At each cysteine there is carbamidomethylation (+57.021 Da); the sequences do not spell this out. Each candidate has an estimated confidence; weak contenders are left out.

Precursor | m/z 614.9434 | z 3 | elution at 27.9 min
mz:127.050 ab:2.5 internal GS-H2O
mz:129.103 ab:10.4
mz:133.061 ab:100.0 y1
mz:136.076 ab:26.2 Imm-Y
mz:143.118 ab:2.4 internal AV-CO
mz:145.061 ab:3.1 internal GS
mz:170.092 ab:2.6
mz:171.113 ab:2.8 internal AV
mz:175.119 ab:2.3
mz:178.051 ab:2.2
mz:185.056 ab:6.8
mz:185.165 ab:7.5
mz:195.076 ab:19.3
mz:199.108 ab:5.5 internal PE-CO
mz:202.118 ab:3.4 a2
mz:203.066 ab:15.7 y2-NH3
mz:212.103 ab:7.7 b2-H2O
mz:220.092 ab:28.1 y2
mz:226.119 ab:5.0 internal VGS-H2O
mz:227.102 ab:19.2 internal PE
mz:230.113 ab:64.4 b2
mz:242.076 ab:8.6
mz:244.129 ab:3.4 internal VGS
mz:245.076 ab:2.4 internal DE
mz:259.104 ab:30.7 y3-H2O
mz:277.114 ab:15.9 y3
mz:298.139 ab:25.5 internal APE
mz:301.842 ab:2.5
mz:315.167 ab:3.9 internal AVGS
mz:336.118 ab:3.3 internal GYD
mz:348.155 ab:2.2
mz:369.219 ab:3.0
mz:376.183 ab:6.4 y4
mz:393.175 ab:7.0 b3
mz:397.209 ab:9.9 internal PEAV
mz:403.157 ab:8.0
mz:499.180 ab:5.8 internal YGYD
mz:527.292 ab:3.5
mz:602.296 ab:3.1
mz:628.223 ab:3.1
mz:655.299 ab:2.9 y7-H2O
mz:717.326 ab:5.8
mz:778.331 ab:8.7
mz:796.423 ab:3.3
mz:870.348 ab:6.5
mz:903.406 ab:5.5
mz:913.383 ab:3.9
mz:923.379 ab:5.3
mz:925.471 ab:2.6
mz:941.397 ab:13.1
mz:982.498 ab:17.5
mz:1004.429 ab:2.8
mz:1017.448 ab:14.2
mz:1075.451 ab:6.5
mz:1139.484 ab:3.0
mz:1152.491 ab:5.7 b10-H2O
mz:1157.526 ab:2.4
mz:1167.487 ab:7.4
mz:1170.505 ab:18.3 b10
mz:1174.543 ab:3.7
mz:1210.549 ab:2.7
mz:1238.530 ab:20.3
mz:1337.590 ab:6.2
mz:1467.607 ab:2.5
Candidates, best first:
1. TQYGYDENKAPEAVGSN (confidence 90%)
Modified residues: none
Theoretical neutral mass: 1841.8068 Da
Precursor mass error: +0.9 ppm
Cleavages seen: 7 of 16
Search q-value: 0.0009
Protein's organism: Sordaria macrospora
Observed mass: 1841.808 Da
Order not fixed by the main ion series: T1-Q2, G4-A10, P11-A13
Another precursor seems to contribute: LVNWDQANGGR (2+), giving y1 at 175.119, y6 at 602.296, y7 at 717.326, y8 at 903.406, y9 at 1017.448

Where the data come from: The biological source of the sample is Sordaria macrospora. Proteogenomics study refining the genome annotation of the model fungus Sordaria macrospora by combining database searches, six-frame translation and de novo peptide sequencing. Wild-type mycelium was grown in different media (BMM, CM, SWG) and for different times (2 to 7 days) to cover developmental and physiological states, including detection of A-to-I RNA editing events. Recorded for this sample: strain: R19027 (wild type); genotype: wild type; genome: PRJNA391581; material: mycelium; time: 7 days; medium: BMM liquid medium; method: trypsin digestion, pH 8. Proteins were cut into peptides with trypsin.